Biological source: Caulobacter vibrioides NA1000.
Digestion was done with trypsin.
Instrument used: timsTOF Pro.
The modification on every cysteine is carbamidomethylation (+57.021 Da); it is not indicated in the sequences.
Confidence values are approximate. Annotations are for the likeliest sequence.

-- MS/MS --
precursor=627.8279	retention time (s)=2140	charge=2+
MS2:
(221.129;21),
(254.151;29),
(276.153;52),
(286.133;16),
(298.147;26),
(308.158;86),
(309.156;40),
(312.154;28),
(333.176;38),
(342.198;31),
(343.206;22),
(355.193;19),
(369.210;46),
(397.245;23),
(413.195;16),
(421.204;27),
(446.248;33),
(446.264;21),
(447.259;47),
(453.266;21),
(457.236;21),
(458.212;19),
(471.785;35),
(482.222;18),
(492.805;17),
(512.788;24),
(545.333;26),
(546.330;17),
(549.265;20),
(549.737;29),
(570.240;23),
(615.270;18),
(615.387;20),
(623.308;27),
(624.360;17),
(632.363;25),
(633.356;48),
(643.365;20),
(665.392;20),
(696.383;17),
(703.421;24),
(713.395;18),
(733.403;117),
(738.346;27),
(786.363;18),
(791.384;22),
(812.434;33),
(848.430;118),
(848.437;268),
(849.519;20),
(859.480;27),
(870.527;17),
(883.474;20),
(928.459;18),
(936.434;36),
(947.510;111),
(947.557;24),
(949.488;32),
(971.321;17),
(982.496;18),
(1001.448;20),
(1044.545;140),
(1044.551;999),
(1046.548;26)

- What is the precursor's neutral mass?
  Result 1253.641 Da; calc: (m/z − 1.00728) × 2.

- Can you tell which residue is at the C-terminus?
  Lysine, symbol K.

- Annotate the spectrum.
  * 276.153 = y2
* 308.158 = b3
* 312.154 = int PVD
* 333.176 = y3
* 446.264 = y4
* 545.333 = y5
* 623.308 = b6
* 632.363 = y6
* 733.403 = y7
* 791.384 = b8-18
* 848.437 = y8
* 947.510 = y9
* 1044.551 = y10

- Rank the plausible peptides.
  [Gln->pyro-Glu]-QVPVDTSVIGEK
Probability correct: 99%

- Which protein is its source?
  Glutamate synthase [NADPH] large chain (gltB, A0A0H3CDU5), residues 138 to 149.

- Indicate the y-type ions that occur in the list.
  y2, y3, y4, y5, y6, y7, y8, y9 and y10.

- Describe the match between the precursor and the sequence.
  A theoretical m/z of 627.8324 puts the error at -7.2 ppm.